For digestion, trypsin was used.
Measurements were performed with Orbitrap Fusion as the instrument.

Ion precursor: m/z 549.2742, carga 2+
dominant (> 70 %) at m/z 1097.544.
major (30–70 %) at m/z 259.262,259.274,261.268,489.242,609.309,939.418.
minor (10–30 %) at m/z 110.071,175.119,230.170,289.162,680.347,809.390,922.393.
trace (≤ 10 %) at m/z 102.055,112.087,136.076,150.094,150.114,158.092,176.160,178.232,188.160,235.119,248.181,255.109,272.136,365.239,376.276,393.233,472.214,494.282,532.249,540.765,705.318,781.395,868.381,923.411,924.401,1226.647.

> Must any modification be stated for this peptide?
Yes, report a TMT 6/10/11-plex tag on the N-terminus.

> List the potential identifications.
{"(tmt)-YTDAENR": "99%"}

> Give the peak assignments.
102.06 = immonium E, 112.09 = immonium R-NH3, 136.08 = immonium Y, 158.09 = y1-NH3, 175.12 = y1, 230.17 = cleaved tag, 272.14 = y2-NH3, 289.16 = y2, 365.24 = a1, 393.23 = b1, 472.21 = y4-NH3, 489.24 = y4, 494.28 = b2, 540.77 = prec-NH3 2+, 609.31 = b3, 680.35 = b4, 705.32 = y6, 781.40 = a5, 809.39 = b5, 1097.54 = prec

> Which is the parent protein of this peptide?
Cortical fragment-lytic enzyme (sleL, P37531), residues 370 to 376; number of other genes with the same peptide: 1.